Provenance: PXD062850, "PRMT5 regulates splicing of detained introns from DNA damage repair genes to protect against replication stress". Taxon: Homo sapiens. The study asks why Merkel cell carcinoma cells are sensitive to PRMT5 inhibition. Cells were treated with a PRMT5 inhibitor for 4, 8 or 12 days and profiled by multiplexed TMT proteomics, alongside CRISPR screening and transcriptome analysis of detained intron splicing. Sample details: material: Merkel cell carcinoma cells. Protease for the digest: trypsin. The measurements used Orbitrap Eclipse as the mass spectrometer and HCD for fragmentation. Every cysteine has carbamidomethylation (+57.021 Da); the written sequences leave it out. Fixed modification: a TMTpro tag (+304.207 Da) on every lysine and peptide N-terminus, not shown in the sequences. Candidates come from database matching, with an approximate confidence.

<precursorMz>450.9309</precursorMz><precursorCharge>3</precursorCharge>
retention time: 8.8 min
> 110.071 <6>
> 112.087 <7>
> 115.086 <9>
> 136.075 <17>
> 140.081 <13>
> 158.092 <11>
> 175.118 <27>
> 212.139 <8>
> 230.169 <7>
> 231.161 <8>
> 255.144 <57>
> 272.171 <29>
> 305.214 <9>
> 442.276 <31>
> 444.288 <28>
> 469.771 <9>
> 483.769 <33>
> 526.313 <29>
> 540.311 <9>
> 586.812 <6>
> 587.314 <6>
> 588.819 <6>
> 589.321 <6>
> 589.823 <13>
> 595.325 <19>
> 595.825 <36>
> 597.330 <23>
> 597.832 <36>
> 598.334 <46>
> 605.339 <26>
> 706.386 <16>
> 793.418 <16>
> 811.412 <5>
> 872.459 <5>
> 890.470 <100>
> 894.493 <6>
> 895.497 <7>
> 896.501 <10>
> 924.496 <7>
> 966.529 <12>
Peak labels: 175.118 -> y1, 272.171 -> y2, 442.276 -> y4, 605.339 -> y5, 706.386 -> y6, 793.418 -> y7, 890.470 -> y8, 231.161 -> b1(2+), 966.529 -> b6, 483.769 -> b6(2+), 540.311 -> b7(2+), 158.092 -> y1-NH3, 255.144 -> y2-NH3, 872.459 -> y8-H2O, 112.087 -> Imm-R-NH3, 136.075 -> Imm-Y, 305.214 -> cleaved tag
Ranked matches:
#1 RPSTYGIPR (prob. 99%)
Calculated mass: 1349.7740 Da | Intensity explained: 55% | Bond coverage: 8 of 8 | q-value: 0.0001 | Neutral mass: 1349.771 Da | Residues the ladder does not order: none